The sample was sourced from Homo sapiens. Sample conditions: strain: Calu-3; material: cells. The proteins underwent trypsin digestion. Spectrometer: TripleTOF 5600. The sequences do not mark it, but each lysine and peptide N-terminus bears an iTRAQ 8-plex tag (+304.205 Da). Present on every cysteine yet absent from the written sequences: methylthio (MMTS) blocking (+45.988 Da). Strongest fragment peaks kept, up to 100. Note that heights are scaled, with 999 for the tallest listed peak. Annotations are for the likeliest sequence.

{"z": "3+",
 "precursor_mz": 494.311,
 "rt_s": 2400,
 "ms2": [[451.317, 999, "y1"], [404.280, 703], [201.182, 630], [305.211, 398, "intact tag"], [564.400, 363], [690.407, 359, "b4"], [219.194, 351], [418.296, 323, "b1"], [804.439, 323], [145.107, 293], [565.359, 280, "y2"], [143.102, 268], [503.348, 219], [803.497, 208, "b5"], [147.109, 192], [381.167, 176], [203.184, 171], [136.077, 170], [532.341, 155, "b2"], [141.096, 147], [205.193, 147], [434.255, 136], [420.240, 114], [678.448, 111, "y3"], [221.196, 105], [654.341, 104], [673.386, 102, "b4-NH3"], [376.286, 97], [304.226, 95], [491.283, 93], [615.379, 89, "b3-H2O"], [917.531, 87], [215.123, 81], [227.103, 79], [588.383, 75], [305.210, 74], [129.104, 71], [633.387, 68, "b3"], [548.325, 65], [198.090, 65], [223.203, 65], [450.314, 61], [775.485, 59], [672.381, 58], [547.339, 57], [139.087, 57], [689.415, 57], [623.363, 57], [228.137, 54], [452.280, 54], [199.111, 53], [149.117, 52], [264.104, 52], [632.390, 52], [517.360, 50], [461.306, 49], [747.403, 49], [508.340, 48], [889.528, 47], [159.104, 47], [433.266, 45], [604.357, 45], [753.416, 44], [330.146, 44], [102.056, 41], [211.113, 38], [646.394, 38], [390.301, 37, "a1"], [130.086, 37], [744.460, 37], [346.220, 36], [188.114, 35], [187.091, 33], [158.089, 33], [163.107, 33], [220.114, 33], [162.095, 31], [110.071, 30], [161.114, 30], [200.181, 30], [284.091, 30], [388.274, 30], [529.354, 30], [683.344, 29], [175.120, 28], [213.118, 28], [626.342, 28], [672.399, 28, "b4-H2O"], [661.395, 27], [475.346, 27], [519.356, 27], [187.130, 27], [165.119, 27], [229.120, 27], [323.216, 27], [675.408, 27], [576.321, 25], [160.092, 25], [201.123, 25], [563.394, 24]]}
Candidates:
- LNTGILNK	probable
Modified residues: only the fixed ones | Molecular formula: C52[13C]14H117N17[15N]2O18 | Monoisotopic mass: 1479.9234 Da | Bonds covered: 7 of 7 | Protein's organism: Homo sapiens | Order not shown by the fragments: none